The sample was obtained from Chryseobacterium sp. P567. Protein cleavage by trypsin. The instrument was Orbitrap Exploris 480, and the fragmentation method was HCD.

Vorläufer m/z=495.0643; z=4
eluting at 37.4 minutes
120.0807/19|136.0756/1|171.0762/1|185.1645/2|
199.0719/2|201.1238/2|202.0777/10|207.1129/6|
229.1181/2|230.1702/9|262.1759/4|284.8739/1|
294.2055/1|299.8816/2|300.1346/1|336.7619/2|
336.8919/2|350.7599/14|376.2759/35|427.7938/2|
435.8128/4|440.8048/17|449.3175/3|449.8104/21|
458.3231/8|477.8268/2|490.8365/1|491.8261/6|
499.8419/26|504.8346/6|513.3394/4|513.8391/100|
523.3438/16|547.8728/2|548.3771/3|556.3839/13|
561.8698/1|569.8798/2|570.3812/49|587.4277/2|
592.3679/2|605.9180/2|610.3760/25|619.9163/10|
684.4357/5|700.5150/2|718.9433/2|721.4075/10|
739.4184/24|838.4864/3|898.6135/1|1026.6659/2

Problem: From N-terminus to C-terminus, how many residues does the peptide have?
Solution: A total of 11 residues.

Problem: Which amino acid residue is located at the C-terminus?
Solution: Residue: lysine (K).

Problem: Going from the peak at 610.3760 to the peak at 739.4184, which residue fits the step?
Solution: It works out to 129.0424, which fits glutamate (E) (residue mass 129.0426).

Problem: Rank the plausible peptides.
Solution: (tmt)-K(tmt)LPTQLVESFK(tmt), probability 0.99

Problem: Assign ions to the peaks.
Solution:
513.8391 → b5^2+
570.3812 → b6^2+
376.2759 → y1
610.3760 → y3
739.4184 → y4
449.8104 → b4^2+
120.0807 → imm(F)
440.8048 → b4-H2O^2+
523.3438 → y2
350.7599 → b2^2+
721.4075 → y4-H2O
619.9163 → b7^2+
230.1702 → intact tag
504.8346 → b5-H2O^2+
684.4357 → b8^2+
262.1759 → y2^2+
838.4864 → y5
700.5150 → b2
229.1181 → int. VE
1026.6659 → b5
587.4277 → b1
592.3679 → y3-H2O
201.1238 → int. VE-CO
718.9433 → b9-H2O^2+
898.6135 → b4
561.8698 → b6-NH3^2+